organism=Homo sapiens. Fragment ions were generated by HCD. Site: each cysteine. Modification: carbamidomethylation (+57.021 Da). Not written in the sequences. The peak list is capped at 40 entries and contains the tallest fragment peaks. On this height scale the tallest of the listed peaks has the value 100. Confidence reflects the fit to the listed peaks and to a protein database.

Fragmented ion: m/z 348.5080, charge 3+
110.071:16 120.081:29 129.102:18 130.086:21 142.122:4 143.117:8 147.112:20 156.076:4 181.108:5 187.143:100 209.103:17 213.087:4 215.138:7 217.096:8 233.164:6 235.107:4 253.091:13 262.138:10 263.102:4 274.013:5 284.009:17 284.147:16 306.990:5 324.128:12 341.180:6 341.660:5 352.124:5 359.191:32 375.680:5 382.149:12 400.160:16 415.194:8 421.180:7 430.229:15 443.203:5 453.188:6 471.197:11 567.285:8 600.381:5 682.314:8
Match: TLFDHAPDK (confidence 99%)
Elemental formula: C47H70N12O15
Share of listed intensity explained: 82%
Bonds covered: 7 of 8
Neutral mass: 1042.502 Da
Labelled peaks: {"y1 +K": 147.112, "y2 +D": 262.138, "y3 +P": 359.191, "y4 +A": 430.229, "y5 +H": 567.285, "y5(2+)": 284.147, "y6 +D": 682.314, "y6(2+)": 341.660, "y7(2+) +F": 415.194, "b2 +TL": 215.138, "y1-H2O": 129.102, "y1-NH3": 130.086, "y3-H2O": 341.180, "a2": 187.143, "internal-HA-CO": 181.108, "internal-HA": 209.103, "internal-PD": 213.087, "internal-FD-CO": 235.107, "internal-DH": 253.091, "internal-FD": 263.102, "internal-DHA": 324.128, "internal-FDH": 400.160, "internal-DHAP": 421.180, "internal-FDHA": 471.197, "immonium H": 110.071, "immonium F": 120.081}